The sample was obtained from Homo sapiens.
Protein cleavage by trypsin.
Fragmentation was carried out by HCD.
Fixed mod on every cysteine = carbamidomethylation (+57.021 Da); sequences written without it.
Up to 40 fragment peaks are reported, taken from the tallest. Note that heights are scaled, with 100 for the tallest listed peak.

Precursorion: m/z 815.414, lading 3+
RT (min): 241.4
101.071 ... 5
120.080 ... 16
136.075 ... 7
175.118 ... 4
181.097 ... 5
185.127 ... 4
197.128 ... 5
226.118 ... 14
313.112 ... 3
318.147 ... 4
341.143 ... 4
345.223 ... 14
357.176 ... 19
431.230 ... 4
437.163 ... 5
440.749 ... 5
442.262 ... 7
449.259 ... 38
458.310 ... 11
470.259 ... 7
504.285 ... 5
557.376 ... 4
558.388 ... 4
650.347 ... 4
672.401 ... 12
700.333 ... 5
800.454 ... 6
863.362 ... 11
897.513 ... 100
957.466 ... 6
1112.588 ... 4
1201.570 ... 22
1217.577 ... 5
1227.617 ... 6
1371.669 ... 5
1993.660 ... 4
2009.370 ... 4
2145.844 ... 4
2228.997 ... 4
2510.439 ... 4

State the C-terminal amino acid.
R (arginine).

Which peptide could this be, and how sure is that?
AGLDLPTIDTGYDSQPQDVLGIR
ID confidence: confident, 99%

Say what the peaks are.
ion	m/z
a2	101.071
immonium Y	136.075
y1	175.118
int. QP	226.118
int. PQD	341.143
y3	345.223
b4	357.176
int. DTGY	437.163
y8-NH3++	440.749
a5	442.262
y8++	449.259
y4	458.310
b5	470.259
y9-H2O++	504.285
y5	557.376
b7-H2O	650.347
y6	672.401
y7	800.454
y8	897.513

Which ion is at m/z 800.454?
That peak, m/z 800.454, is y7: the last 7 residues (QDVLGIR), charge 1+.

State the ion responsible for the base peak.
Ion y8 is the peak at m/z 897.513: the last 8 residues (PQDVLGIR), charge 1+.